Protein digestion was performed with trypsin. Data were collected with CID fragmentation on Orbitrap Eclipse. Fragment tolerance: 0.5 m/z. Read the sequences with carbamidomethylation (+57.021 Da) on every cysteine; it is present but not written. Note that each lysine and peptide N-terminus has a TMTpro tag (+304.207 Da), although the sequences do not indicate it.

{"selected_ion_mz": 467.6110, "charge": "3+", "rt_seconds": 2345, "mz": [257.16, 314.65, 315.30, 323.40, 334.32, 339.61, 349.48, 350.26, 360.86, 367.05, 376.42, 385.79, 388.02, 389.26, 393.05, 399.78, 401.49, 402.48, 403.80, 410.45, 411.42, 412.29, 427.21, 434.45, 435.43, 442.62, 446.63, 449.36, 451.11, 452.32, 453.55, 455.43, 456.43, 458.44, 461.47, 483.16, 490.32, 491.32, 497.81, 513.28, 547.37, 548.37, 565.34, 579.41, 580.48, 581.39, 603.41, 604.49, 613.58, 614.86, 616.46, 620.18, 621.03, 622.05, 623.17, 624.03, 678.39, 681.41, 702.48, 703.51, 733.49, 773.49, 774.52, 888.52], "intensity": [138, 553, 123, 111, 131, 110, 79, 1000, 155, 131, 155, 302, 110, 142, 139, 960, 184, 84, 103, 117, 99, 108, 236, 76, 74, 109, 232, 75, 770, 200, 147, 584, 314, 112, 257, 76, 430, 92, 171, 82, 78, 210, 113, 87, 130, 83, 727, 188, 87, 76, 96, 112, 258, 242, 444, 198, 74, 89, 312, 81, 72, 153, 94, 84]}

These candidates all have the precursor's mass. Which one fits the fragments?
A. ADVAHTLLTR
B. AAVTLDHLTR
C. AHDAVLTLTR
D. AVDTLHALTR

C; AHDAVLTLTR.

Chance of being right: 99%
Marked peaks: 257.16 [b2++], 314.65 [b3++], 350.26 [b4++], 389.26 [y3], 399.78 [b5++], 490.32 [y4], 491.32 [y4 isotope], 497.81 [b7-H2O++], 513.28 [b2 or y9++], 603.41 [y5], 604.49 [y5 isotope], 681.41 [b4-H2O], 702.48 [y6], 703.51 [y6 isotope], 773.49 [y7], 774.52 [y7 isotope], 888.52 [y8]